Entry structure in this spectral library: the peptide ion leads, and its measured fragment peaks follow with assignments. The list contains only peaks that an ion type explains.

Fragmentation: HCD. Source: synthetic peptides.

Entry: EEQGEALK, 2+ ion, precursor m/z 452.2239
m=101.071;h=397 <immonium Q>, m=102.055;h=333 <a1>, m=129.102;h=1000 <y1-18>, m=130.086;h=621 <y1-17>, m=130.104;h=75 <y1-18 iso1>, m=147.112;h=894 <y1>, m=231.098;h=340 <a2>, m=241.081;h=418 <b2-18>, m=258.107;h=362 <int GEA>, m=260.196;h=315 <y2>,
m=314.174;h=265 <y6-18^2>, m=331.232;h=429 <y3>, m=369.139;h=494 <b3-18>, m=517.299;h=976 <y5>, m=627.342;h=179 <y6-18>, m=628.331;h=438 <y6-17>, m=645.348;h=479 <y6>
Certainty: 99%

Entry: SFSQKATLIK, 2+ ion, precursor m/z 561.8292
m=120.081;h=115 <immonium F>, m=129.103;h=231 <y1-18>, m=130.087;h=223 <y1-17>, m=147.113;h=307 <y1>, m=207.113;h=1000 <a2>, m=215.139;h=23 <int TL>, m=216.098;h=78 <int SQ>, m=235.108;h=225 <b2>, m=242.187;h=20 <y2-18>, m=257.161;h=14 <int QK>,
m=260.197;h=121 <y2>, m=268.166;h=67 <int ATL-18>, m=286.176;h=35 <int ATL>, m=301.188;h=14 <int KAT>, m=304.130;h=28 <b3-18>, m=322.139;h=33 <b3>, m=344.194;h=25 <int SQK>, m=373.281;h=32 <y3>, m=392.259;h=19 <y7-18^2>, m=392.752;h=30 <y7-17^2>,
m=399.260;h=25 <int ATLI>, m=414.272;h=54 <int KATL>, m=415.231;h=27 <int SQKA>, m=432.187;h=21 <b4-18>, m=444.780;h=78 <y8^2>, m=450.199;h=17 <b4>, m=474.329;h=59 <y4>, m=518.316;h=26 <y9^2>, m=527.356;h=61 <y5-18>, m=545.367;h=96 <y5>,
m=578.294;h=14 <b5>, m=631.321;h=24 <b6-18>, m=649.332;h=34 <b6>, m=673.463;h=92 <y6>, m=732.368;h=39 <b7-18>, m=750.379;h=52 <b7>, m=784.500;h=19 <y7-17>, m=801.526;h=19 <y7>, m=845.453;h=33 <b8-18>, m=863.463;h=36 <b8>,
m=888.553;h=106 <y8>
Certainty: 99%

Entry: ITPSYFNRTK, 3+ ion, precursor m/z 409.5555
m=120.081;h=93 <immonium F>, m=129.102;h=119 <y1-18>, m=130.087;h=59 <y1-17>, m=136.076;h=230 <immonium Y>, m=147.113;h=68 <y1>, m=157.097;h=274 <int PS-28>, m=167.082;h=85 <int PS-18>, m=171.113;h=52 <int TP-28>, m=181.097;h=52 <int TP-18>, m=185.092;h=265 <int PS>,
m=187.144;h=647 <a2>, m=199.107;h=55 <int TP>, m=215.139;h=343 <b2>, m=223.108;h=208 <int SY-28>, m=248.160;h=36 <y2>, m=251.102;h=55 <int SY>, m=330.145;h=73 <int PSY-18>, m=333.189;h=52 <y5^2>, m=338.179;h=119 <y8^3>, m=348.153;h=45 <int PSY>,
m=404.264;h=42 <y3>, m=414.722;h=96 <y6^2>, m=458.238;h=252 <y7^2>, m=497.760;h=30 <y8-18^2>, m=498.255;h=61 <y8-17^2>, m=501.279;h=55 <y4-17>, m=506.764;h=386 <y8^2>, m=518.305;h=242 <y4>, m=648.350;h=65 <y5-17>, m=665.373;h=571 <y5>,
m=811.409;h=57 <y6-17>, m=828.437;h=530 <y6>, m=897.461;h=73 <y7-18>, m=898.450;h=139 <y7-17>, m=915.469;h=1000 <y7>
Certainty: 99%